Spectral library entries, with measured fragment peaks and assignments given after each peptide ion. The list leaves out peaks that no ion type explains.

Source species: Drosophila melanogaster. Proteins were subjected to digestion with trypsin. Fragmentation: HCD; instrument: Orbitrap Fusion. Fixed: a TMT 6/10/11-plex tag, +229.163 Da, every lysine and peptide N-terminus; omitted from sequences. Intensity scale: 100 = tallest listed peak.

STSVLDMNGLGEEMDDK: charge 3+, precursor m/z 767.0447
159.076 4 int. GE-CO
172.072 7 int. NG
187.071 11 int. GE
219.080 5 int. DM-CO
229.118 7 int. LD
230.170 58 tag ion
246.090 5 int. MN
247.075 3 int. DM
259.092 3 int. EE
303.112 5 int. MNG
316.114 5 int. GEE
317.202 6 b1
376.275 59 y1
418.139 5 int. DMNG
418.250 7 b2
477.287 3 a3
487.271 6 b3-H2O
491.302 37 y2
505.282 28 b3
576.355 13 a4
586.339 8 b4-H2O
604.350 59 b4
606.329 40 y3
717.434 29 b5
737.370 31 y4
832.461 100 b6
866.413 18 y5
963.502 14 b7
995.455 6 y6
1034.466 4 y7-H2O
1052.476 28 y7
1077.544 9 b8
1134.566 17 b9
Confidence: confident

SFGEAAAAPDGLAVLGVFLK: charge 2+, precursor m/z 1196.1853
120.081 4 imm. F
230.170 82 tag ion
242.148 3 int. GLA
270.108 11 int. PDG
317.201 27 b1
376.275 56 y1
383.191 13 int. PDGL
436.273 3 a2
454.229 20 int. PDGLA
464.270 15 b2
489.359 34 y2
521.291 12 b3
553.297 13 int. PDGLAV
622.339 16 a4
636.427 38 y3
650.334 65 b4
693.376 7 a5
721.370 62 b5
735.494 6 y4
764.414 5 a6
792.407 65 b6
792.516 37 y5
835.451 12 a7
863.444 100 b7
905.602 35 y6
906.487 4 a8
934.481 82 b8
1004.670 13 y7
1075.708 5 y8
1076.709 6 y8 13C
1146.558 15 b10
1203.583 4 b11
1245.810 16 y10
1316.663 6 b12
1457.891 25 y12
1528.924 4 y13
Confidence: confident

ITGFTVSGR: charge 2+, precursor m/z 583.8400
120.081 7 imm. F
158.093 24 y1-NH3
175.119 32 y1
215.114 13 y2-NH3
230.170 100 tag ion
232.140 7 y2
288.134 3 int. TGF-H2O
302.146 23 y3-NH3
306.145 7 int. TGF
315.259 36 a1
319.172 8 y3
343.254 36 b1
401.215 4 y4-NH3
407.193 6 int. TGFT
416.307 2 a2
418.241 7 y4
444.302 12 b2
501.324 20 b3
502.263 3 y5-NH3
519.289 7 y5
574.836 18 precursor-H2O 2+
620.398 12 a4
648.393 38 b4
666.358 5 y6
721.446 7 a5
723.380 21 y7
731.430 18 b5-H2O
749.441 54 b5
806.417 5 y8-H2O
820.515 5 a6
824.428 66 y8
830.499 7 b6-H2O
848.509 15 b6
917.532 2 b7-H2O
935.542 10 b7
992.567 2 b8
Confidence: confident

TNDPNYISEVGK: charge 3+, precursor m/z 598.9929
136.076 56 imm. Y
183.113 4 int. IS-H2O
189.087 5 int. SE-CO
199.071 1 int. SE-H2O
201.123 3 int. IS
212.103 10 int. PN
217.082 7 int. SE
230.170 18 tag ion
331.218 3 b1
375.166 2 int. PNY
376.276 13 y1
433.297 81 y2
445.260 7 b2
532.366 38 y3
542.277 2 b3-H2O
543.261 3 b3-NH3
560.288 83 b3
643.398 3 y4-H2O
657.341 9 b4
661.409 12 y4
730.430 3 y5-H2O
743.389 12 a5
748.441 50 y5
771.384 100 b5
861.525 6 y6
906.453 20 a6
917.420 1 b6-NH3
934.448 30 b6
1047.531 3 b7
1116.553 2 b8-H2O
Confidence: confident